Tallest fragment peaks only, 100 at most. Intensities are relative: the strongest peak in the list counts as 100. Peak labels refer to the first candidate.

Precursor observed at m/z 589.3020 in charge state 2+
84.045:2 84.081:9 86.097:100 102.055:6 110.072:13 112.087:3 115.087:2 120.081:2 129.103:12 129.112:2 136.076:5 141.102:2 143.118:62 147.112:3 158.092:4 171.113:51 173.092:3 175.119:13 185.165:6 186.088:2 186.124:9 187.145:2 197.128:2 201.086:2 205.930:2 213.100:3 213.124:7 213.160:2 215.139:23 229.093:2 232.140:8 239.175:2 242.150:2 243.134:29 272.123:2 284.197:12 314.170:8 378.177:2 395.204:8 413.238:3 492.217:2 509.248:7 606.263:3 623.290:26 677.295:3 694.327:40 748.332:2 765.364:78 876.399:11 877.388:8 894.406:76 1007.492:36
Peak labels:
175.119,y1 +R
232.140,y2 +G
395.204,y3 +Y
509.248,y4 +N
623.290,y5 +N
694.327,y6 +A
765.364,y7 +A
894.406,y8 +E
1007.492,y9 +I
171.113,b2 +AV
284.197,b3 +I
413.238,b4 +E
158.092,y1-NH3
378.177,y3-NH3
492.217,y4-NH3
606.263,y5-NH3
677.295,y6-NH3
748.332,y7-NH3
876.399,y8-H2O
877.388,y8-NH3
143.118,a2
173.092,int EA-CO
185.165,int VI-CO
186.088,int AN
201.086,int EA
213.160,int VI
215.139,int IE-CO
229.093,int NN
243.134,int IE
272.123,int EAA
314.170,int IEA
84.045,imm. E-H2O
86.097,imm. L/I
102.055,imm. E
112.087,imm. R-NH3
129.112,imm. R
136.076,imm. Y
Peptide matches:
1. AVIEAANNYGR (confidence 0.99)
Modifications: none | Chemical formula: C50H80N16O17 | Precursor error: +0.6 ppm | Intensity explained: 90% | Cleavages seen: 9 of 10 | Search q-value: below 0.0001

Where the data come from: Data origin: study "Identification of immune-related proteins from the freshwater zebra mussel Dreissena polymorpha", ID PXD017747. Species sampled: Dreissena polymorpha. Digestion enzyme: trypsin. Instrument = Q Exactive HF.